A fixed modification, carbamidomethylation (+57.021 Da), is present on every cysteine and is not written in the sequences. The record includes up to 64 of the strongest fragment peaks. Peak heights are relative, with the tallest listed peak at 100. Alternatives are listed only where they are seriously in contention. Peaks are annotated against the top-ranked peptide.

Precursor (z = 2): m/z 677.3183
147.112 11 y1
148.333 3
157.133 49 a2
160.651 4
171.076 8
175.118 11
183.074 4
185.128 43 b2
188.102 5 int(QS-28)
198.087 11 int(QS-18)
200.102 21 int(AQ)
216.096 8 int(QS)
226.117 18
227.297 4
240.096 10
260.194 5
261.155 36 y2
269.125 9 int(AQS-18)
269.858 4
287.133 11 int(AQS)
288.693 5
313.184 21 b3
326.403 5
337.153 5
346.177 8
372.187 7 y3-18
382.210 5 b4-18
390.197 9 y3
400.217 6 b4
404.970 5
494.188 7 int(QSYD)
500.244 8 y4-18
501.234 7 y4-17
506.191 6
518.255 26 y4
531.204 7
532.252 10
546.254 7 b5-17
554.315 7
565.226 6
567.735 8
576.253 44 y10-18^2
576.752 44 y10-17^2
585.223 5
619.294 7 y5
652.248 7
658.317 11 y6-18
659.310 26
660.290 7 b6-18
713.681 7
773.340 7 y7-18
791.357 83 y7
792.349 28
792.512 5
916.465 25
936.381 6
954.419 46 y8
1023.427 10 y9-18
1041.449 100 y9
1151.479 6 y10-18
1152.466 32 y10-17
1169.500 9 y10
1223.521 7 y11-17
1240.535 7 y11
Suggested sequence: LAQSYDGTQENK - firm, 99%
Modifications: none | Molecular formula: C56H88N16O23 | Share of listed intensity explained: 74% | Bonds covered: 10 of 11 | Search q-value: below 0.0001 | Species: Bdellovibrio bacteriovorus | Measured neutral mass: 1352.622 Da

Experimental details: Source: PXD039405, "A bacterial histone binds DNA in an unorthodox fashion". Sample conditions: organism: Bdellovibrio bacteriovorus; material: cells; extract: whole cell extract; method: Q Exactive, HCD, 120 min gradient. Proteolysis was carried out with trypsin. The experiment used HCD for fragmentation.